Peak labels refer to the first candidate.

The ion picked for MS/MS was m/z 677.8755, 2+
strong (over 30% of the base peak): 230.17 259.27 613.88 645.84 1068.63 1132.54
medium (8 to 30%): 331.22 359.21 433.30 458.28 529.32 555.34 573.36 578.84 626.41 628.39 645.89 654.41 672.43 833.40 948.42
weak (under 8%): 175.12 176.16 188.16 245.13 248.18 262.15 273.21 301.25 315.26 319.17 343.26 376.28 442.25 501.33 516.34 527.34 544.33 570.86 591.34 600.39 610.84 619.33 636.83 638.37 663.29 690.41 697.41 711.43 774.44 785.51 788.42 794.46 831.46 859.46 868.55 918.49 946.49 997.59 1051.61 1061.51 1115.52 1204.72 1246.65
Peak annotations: 230.17 -> whole tag, 331.22 -> a1, 359.21 -> b1, 376.28 -> y1, 433.30 -> y2, 442.25 -> b2-CH4SO, 516.34 -> y3-CH4SO, 555.34 -> b3-CH4SO, 573.36 -> y4-CH4SO, 591.34 -> a3, 619.33 -> b3, 654.41 -> b4-CH4SO, 672.43 -> y5-CH4SO, 711.43 -> b5-CH4SO, 785.51 -> y6-CH4SO
ID: (+229.16)-EM(+15.99)LVGM(+15.99)GK(+229.16) 90%
Modifications: a TMT 6/10/11-plex tag on the N-terminus, oxidation on M2, oxidation on M6 and a TMT 6/10/11-plex tag on K8
Elemental formula: C52[13C]8H105N11[15N]2O17S2
Calculated mass: 1353.7402 Da
Mass error: -2.8 ppm
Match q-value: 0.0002
Protein: ComE operon protein 4 (comER, P39696)
Protein's organism: Bacillus subtilis
Residues whose order the peaks leave open: M2-L3, V4-M6
Likely co-fragmented peptide: (+229.16)-LDAVC(+57.02)ASM(+15.99)SR, charge 2, m/z 677.84; its peaks: 175.12 -> y1, 262.15 -> y2, 458.28 -> b2, 529.32 -> b3, 628.39 -> b4, 788.42 -> b5, 859.46 -> b6, 946.49 -> b7

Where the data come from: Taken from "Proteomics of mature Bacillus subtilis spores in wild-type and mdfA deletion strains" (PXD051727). The sample is from Bacillus subtilis PY79. Sample conditions: strain: PY79; material: mature spores; extract: high pH reversed-phase peptide fraction; fraction: 4. Proteolytic enzyme: trypsin. Recorded on Orbitrap Fusion.